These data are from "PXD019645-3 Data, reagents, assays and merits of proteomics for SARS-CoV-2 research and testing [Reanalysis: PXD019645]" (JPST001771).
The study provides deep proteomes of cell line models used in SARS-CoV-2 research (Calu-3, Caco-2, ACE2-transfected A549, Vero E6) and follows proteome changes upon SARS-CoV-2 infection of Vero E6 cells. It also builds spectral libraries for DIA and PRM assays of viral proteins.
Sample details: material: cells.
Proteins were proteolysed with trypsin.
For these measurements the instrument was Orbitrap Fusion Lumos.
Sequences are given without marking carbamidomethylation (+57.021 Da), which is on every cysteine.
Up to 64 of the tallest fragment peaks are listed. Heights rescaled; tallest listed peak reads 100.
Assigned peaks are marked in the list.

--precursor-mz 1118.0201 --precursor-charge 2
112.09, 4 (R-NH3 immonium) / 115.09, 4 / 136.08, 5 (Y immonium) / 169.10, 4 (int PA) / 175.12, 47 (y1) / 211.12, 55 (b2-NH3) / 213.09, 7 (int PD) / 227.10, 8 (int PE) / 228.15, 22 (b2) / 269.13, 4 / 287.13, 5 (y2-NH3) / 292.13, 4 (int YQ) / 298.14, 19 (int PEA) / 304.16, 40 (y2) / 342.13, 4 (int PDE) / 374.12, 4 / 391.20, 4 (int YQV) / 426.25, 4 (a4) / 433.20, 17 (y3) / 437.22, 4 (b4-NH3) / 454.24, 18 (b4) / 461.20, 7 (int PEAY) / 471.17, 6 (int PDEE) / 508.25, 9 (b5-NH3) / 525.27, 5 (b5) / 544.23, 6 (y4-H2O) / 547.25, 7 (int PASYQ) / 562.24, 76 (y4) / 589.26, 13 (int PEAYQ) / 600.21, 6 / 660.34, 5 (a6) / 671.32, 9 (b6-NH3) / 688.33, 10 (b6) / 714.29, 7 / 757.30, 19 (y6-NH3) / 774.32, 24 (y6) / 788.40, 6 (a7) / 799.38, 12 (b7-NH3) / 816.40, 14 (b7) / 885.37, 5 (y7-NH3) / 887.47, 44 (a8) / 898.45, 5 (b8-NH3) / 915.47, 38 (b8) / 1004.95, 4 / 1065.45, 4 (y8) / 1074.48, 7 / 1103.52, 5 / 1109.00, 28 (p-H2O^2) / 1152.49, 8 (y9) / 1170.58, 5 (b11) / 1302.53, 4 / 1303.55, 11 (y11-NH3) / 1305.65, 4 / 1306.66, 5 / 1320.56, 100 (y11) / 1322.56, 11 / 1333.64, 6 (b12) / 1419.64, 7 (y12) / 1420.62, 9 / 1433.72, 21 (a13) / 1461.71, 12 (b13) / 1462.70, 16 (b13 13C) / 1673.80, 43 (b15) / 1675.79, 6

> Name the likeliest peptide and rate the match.
ARPEAYQVPASYQPDEEER (confident, 99%)